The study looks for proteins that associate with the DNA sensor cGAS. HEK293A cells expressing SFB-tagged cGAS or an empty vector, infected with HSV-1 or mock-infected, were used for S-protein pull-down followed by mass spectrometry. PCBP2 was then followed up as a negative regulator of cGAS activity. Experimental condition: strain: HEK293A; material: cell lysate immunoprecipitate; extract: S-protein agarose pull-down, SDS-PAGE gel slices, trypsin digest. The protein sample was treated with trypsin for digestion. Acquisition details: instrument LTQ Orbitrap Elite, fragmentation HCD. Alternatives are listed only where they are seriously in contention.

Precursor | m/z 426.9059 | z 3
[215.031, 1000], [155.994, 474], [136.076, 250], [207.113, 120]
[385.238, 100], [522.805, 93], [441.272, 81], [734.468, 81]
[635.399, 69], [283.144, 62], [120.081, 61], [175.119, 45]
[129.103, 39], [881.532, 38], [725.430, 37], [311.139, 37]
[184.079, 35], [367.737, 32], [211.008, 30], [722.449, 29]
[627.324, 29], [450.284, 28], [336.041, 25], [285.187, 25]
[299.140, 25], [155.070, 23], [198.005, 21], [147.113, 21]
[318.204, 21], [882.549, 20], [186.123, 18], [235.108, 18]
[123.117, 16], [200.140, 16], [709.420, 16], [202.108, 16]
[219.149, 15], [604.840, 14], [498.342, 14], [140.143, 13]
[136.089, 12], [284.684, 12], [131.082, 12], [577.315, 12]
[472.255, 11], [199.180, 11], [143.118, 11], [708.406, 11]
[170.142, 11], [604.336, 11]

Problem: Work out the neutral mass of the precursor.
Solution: 1277.696 Da, the result of (m/z minus 1.00728) times 3.

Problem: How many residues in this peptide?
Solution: Peptide length = 9 residues.

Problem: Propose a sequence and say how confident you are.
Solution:
1) AYYFVK(+57.02)FKR: strong, 85%
2) something else: very weak, 15%

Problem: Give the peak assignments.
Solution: imm F = 120.081; imm Y = 136.076; y1 = 175.119; a2 = 207.113; b2 = 235.108; y4++ = 318.204; y5++ = 367.737; y6++ = 441.272; y3 = 450.284; y7++ = 522.805; y8++ = 604.336; y8++ isotope = 604.840; y4 = 635.399; y5 = 734.468; y6 = 881.532